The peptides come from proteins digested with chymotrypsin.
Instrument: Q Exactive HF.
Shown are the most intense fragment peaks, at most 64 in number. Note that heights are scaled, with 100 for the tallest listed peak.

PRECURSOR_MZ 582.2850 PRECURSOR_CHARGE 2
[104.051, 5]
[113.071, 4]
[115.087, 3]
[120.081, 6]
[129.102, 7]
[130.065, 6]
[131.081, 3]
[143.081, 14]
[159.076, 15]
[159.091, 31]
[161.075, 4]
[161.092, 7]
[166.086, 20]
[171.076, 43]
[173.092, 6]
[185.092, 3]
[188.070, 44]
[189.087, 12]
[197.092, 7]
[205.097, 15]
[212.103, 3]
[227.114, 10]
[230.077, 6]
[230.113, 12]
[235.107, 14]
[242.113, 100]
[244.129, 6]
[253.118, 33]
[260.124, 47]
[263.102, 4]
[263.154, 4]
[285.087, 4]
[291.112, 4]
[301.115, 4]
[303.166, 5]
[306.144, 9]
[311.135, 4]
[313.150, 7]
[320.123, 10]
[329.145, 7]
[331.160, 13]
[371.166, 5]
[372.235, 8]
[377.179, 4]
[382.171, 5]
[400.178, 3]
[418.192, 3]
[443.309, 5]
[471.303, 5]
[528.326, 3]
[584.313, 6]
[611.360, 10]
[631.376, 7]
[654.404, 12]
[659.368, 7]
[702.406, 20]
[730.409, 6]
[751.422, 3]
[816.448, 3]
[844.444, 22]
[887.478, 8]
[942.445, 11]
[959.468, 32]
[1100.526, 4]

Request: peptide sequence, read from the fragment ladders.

The precursor is at m/z 582.2850, its charge is 2+, and its neutral mass is 1162.555 Da.

b-ion ladder, read starting at the N-terminus, from a single proton (1.007):
b 372.235: +371.228 = an unassigned stretch
b 471.303: +99.068 = V
b 528.326: +57.023 = G
b 659.368: +131.042 = M
b 730.409: +71.041 = A
b 844.444: +114.035 = N
b 959.468: +115.024 = D
Interval from the last b ion to the full peptide (MH+ less H2O): 186.08 = W

That gives [371.228]VGMANDW; these steps do not settle the rest.

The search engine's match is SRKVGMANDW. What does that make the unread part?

371.228: SRK, 371.228 by calculation
The whole peptide comes to 1162.555 Da, against 1162.555 measured.

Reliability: confident, 99%
Fragment assignments:
b9	959.468
W immonium	159.091
b8	844.444
a7	702.406
y1	205.097
b9-17	942.445
y2	320.123
b2-17	227.114
b3	372.235
b6	659.368
b7	730.409
M immonium	104.051
b4	471.303
a4	443.309
internal AND	301.115
a8	816.448
b5	528.326